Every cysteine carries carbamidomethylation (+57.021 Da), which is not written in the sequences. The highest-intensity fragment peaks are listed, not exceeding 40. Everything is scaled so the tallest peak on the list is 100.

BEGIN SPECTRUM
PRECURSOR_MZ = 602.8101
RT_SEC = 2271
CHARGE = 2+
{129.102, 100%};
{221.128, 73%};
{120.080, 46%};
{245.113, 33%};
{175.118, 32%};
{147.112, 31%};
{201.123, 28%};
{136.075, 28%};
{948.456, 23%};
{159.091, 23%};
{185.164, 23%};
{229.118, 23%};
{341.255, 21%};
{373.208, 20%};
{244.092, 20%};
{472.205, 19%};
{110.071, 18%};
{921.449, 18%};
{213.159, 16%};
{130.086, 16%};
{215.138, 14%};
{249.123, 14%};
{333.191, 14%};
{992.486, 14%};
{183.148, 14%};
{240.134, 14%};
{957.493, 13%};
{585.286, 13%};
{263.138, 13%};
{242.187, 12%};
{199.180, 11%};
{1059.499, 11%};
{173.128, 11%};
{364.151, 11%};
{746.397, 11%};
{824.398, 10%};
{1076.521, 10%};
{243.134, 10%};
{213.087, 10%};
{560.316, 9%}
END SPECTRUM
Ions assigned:
  129.102 y1-H2O
  130.086 y1-NH3
  147.112 y1
  159.091 immonium W
  240.134 b2-NH3
  333.191 y2
  560.316 y5
  746.397 y6
  948.456 y8
  1076.521 y9
Top candidate: KQSDWGGLWK (99%)
Modified residues: none
Chemical formula: C56H81N15O15
Monoisotopic mass: 1203.6037 Da
Precursor error: +1.7 ppm
Bonds covered: 6 of 9
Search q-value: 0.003
Precursor neutral mass: 1203.606 Da
Termini: one end was not made by the enzyme
Residues the ladder does not order: S3-D4, G6-L8

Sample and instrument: Digestion: trypsin. Instrument for these spectra: Orbitrap Fusion Lumos.